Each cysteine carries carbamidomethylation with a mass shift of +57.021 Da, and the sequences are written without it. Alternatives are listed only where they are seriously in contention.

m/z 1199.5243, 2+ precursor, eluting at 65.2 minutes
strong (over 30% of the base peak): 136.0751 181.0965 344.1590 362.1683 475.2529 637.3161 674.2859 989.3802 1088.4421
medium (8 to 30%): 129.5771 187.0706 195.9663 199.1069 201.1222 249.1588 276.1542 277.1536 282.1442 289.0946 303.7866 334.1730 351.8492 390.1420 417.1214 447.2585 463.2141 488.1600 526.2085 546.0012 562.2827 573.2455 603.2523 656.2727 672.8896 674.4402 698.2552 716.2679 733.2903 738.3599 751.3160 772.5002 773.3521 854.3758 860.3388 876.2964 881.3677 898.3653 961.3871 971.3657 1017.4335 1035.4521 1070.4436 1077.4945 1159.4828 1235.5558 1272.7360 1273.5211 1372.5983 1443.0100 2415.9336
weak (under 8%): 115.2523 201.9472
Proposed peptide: EVADEGDCLVAGGVCQTPTYLSG (prob. 0.90)
Theoretical neutral mass: 2397.0464 Da
Error: -5.2 ppm
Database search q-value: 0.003
Order not fixed by the main ion series: E1-D7, C15-Q16, P18-Y20, L21-G23
Annotation: 276.15 is y3 | 637.32 is y6 | 738.36 is y7 | 716.27 is b7 | 876.30 is b8 | 989.38 is b9 | 1088.44 is b10 | 1159.48 is b11 | 1273.52 is b13 | 1372.60 is b14 | 282.14 is b3-H2O | 526.21 is b5-H2O | 698.26 is b7-H2O | 971.37 is b9-H2O | 1070.44 is b10-H2O | 201.12 is a2 | 961.39 is a9 | 344.16 is int PTY-H2O | 362.17 is int PTY | 390.14 is int CQT | 417.12 is int DEGD | 463.21 is int TPTY | 475.25 is int PTYL | 562.28 is int PTYLS | 136.08 is immonium Y

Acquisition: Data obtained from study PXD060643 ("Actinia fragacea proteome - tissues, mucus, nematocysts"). The biological source of the sample is Actinia fragacea. Sample details: extract: SDT buffer protein extract, trypsin digest. Proteolysis was carried out with trypsin. Acquired on Q Exactive HF with HCD.